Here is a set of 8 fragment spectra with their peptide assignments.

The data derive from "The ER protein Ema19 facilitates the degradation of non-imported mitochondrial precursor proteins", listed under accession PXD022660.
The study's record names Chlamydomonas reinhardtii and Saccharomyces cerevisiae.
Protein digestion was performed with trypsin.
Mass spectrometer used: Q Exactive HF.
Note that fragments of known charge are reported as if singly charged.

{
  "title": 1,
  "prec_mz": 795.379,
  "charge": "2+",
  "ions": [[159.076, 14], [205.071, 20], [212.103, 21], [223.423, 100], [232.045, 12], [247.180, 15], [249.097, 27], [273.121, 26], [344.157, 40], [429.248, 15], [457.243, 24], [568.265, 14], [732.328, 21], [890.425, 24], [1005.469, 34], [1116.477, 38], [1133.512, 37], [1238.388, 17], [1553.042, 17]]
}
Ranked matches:
1. ASANIQDANDKNNSK (high, 90%)
Matched peaks: 344.157 is b4; 1116.477 is y10-NH3; 1133.512 is y10; 1005.469 is y9; 273.121 is int(SAN); 890.425 is y8; 457.243 is b5; 212.103 is b3-H2O; 429.248 is a5; 159.076 is b2; 568.265 is b6-NH3

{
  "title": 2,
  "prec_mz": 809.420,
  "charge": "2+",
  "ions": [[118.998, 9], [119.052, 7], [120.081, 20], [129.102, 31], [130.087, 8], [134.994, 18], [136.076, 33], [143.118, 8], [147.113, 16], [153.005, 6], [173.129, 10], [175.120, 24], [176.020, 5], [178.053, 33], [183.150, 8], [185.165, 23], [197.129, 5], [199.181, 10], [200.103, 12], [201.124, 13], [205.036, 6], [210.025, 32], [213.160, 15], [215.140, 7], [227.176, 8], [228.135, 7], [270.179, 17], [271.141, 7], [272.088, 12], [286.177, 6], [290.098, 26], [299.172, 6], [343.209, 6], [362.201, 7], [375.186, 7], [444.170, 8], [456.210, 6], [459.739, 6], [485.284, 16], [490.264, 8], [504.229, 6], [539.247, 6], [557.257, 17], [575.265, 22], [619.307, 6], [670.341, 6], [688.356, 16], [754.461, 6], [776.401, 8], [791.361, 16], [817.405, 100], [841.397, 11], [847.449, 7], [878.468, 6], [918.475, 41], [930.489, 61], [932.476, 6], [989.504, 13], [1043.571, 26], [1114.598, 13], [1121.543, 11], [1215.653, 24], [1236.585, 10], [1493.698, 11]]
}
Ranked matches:
1. SSDITAILPTEQSQK (very high, 99%)
Matched peaks: 817.405 is y7; 930.489 is y8; 129.102 is y1-H2O; 290.098 is b3; 1043.571 is y9; 1215.653 is y11; 575.265 is b6; 557.257 is b6-H2O; 147.113 is y1; 688.356 is b7; 1114.598 is y10; 272.088 is b3-H2O; 130.087 is y1-NH3; 490.264 is y4; 362.201 is y3; 286.177 is int(ITA); 619.307 is y5; 504.229 is b5; 456.210 is int(PTEQ); 670.341 is b7-H2O

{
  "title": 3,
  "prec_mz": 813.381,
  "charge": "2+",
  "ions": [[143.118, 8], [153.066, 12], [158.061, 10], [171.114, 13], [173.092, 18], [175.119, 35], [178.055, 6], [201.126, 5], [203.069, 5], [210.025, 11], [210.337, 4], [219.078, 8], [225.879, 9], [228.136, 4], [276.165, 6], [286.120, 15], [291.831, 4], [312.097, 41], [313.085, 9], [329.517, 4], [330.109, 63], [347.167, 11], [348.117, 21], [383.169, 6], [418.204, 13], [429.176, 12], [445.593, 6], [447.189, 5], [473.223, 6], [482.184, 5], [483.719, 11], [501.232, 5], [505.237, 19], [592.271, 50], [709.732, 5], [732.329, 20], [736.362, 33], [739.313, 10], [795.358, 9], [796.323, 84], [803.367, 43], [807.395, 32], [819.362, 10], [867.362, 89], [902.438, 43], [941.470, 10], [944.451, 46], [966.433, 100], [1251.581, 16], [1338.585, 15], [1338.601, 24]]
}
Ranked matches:
1. SSISSGYHASSSQATR (high, 90%)
Matched peaks: 944.451 is y9; 175.119 is y1; 736.362 is y7; 807.395 is y8; 1338.601 is y13; 1251.581 is y12; 819.362 is b8; 276.165 is y2; 501.232 is b6-H2O

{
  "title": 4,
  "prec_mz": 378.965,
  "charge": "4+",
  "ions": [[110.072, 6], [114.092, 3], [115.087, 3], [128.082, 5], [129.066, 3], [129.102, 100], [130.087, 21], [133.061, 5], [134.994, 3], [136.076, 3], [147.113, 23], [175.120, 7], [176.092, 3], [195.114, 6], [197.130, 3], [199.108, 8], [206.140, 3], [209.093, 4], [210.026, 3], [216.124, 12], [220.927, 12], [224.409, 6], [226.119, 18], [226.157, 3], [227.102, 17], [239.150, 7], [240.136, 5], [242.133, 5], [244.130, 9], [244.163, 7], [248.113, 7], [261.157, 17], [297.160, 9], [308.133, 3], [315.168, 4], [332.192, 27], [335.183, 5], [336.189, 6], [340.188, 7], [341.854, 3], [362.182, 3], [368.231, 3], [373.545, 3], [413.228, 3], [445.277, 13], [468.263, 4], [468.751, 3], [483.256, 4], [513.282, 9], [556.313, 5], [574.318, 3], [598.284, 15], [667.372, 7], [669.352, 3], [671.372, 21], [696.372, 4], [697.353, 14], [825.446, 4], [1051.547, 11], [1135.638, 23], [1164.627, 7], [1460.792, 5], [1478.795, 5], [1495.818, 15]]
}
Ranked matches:
1. QKKDDVKPELANK (very high, 99%)
Matched peaks: 129.102 is y1-H2O; 332.192 is y3; 147.113 is y1; 130.087 is y1-NH3; 671.372 is y6; 261.157 is y2; 598.284 is b5-NH3; 697.353 is b6-NH3; 445.277 is y4; 1051.547 is b9-NH3; 244.130 is y2-NH3; 340.188 is int(PEL); 1164.627 is b10-NH3; 239.150 is b2-H2O; 336.189 is y6++; 242.133 is b4-NH3++; 240.136 is b2-NH3; 556.313 is y5-H2O; 315.168 is y3-NH3; 696.372 is b6-H2O; 825.446 is b7-NH3; 483.256 is b4-NH3; 368.231 is b3-NH3; 574.318 is y5; 413.228 is b7-NH3++

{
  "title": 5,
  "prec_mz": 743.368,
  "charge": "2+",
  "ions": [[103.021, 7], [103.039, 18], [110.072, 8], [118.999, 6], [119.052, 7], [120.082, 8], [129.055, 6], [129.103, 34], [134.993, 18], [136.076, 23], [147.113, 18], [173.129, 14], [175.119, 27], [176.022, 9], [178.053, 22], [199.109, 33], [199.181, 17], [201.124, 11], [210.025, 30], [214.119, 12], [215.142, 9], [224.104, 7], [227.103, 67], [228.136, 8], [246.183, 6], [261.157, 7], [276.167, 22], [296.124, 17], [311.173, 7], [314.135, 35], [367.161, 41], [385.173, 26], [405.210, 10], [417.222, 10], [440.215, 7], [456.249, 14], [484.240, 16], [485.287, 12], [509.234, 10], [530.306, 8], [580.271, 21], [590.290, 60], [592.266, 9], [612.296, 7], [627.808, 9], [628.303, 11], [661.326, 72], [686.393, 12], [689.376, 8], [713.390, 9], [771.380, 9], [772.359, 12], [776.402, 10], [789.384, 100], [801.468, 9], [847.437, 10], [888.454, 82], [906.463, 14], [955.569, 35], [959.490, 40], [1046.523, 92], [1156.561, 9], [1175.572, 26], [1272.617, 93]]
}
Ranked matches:
1. ISESYQQEFLNK (high, 90%)
Matched peaks: 888.454 is y7-H2O; 129.103 is y1-H2O; 136.076 is Y immonium; 580.271 is b5; 147.113 is y1; 173.129 is a2; 906.463 is y7; 201.124 is b2; 1156.561 is y9; 120.082 is F immonium; 261.157 is y2

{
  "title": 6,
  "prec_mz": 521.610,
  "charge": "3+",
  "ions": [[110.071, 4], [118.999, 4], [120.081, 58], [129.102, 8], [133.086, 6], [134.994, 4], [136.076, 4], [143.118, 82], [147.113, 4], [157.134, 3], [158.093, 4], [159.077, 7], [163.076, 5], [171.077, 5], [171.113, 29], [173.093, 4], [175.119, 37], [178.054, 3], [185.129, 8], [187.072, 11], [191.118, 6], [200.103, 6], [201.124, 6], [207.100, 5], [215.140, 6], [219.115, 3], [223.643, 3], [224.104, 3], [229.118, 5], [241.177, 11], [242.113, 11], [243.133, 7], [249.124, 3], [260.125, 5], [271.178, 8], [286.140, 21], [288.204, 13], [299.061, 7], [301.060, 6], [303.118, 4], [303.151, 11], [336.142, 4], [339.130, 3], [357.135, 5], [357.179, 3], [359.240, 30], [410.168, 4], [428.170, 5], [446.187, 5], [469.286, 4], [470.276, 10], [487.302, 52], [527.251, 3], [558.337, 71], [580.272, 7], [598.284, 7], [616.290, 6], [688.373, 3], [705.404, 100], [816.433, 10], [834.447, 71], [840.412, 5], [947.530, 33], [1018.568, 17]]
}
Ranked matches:
1. GLDASTALEFAQAIR (very high, 99%)
Matched peaks: 705.404 is y6; 143.118 is a2; 834.447 is y7; 558.337 is y5; 120.081 is F immonium; 487.302 is y4; 175.119 is y1; 947.530 is y8; 359.240 is y3; 171.113 is b2; 286.140 is b3; 1018.568 is y9; 288.204 is y2; 242.113 is int(AST-H2O); 187.072 is int(DA); 816.433 is y7-H2O; 470.276 is y4-NH3; 271.178 is y2-NH3; 185.129 is int(AL); 598.284 is b7-H2O; 159.077 is int(AS); 243.133 is int(LE); 200.103 is int(AQ); 215.140 is int(LE-CO); 191.118 is int(FA-CO); 616.290 is b7; 201.124 is int(LD-CO); 229.118 is int(LD); 260.125 is int(AST); 840.412 is b9-H2O; 158.093 is y1-NH3; 173.093 is int(TA); 469.286 is y4-H2O; 157.134 is int(AL-CO); 357.179 is b4; 219.115 is int(FA); 527.251 is b6-H2O; 688.373 is y6-NH3

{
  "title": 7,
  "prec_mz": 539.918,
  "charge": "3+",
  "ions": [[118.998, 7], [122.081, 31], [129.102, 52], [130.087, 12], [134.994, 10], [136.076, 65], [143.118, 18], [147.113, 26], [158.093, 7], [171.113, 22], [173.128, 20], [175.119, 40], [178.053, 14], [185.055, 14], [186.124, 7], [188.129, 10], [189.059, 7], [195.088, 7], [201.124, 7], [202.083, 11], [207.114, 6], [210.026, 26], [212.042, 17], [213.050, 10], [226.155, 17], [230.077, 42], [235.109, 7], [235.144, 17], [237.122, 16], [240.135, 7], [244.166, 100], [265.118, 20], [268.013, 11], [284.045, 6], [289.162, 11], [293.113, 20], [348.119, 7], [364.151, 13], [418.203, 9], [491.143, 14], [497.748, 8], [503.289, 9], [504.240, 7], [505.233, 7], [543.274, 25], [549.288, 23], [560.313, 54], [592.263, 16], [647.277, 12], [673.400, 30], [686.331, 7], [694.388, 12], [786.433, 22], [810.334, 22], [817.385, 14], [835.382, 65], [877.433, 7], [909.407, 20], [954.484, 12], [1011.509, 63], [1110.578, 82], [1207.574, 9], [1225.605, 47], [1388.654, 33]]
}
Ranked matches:
1. DNYDVGHSNEGVRR (high, 90%)
Matched peaks: 1110.578 is y10; 136.076 is Y immonium; 1011.509 is y9; 1225.605 is y11; 230.077 is b2; 175.119 is y1; 491.143 is b4-NH3; 954.484 is y8; 202.083 is a2; 213.050 is b2-NH3; 497.748 is y9-NH3++; 158.093 is y1-NH3; 686.331 is y12-NH3++

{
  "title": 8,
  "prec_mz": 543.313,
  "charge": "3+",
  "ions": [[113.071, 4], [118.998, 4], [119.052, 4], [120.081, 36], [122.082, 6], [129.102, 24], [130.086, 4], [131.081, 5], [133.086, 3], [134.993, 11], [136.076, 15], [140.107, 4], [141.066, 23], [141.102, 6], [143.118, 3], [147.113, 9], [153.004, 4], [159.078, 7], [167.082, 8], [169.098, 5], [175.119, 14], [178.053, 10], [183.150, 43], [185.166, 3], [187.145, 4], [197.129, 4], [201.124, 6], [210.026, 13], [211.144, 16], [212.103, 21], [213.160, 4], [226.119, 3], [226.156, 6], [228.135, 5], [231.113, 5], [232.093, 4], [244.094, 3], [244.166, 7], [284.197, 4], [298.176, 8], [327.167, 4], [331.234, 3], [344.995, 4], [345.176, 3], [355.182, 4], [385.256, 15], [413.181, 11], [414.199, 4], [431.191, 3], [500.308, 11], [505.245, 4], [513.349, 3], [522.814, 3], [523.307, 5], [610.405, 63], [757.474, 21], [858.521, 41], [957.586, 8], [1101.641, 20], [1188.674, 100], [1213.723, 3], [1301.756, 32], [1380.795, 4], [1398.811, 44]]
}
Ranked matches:
1. GTAPLSGSVTFPKPLR (high, 90%)
Matched peaks: 1188.674 is y11; 610.405 is y5; 1398.811 is y13; 183.150 is int(PL-CO); 858.521 is y7; 120.081 is F immonium; 1301.756 is y12; 141.066 is b2-H2O; 757.474 is y6; 212.103 is b3-H2O; 1101.641 is y10; 211.144 is int(PL); 385.256 is y3; 175.119 is y1; 957.586 is y8; 298.176 is int(PLS); 159.078 is b2; 226.156 is int(PK); 141.102 is int(AP-CO); 201.124 is int(LS); 131.081 is a2; 169.098 is int(AP); 1380.795 is y13-H2O; 327.167 is b4; 232.093 is int(SGS); 522.814 is y9++; 513.349 is y4; 345.176 is int(LSGS)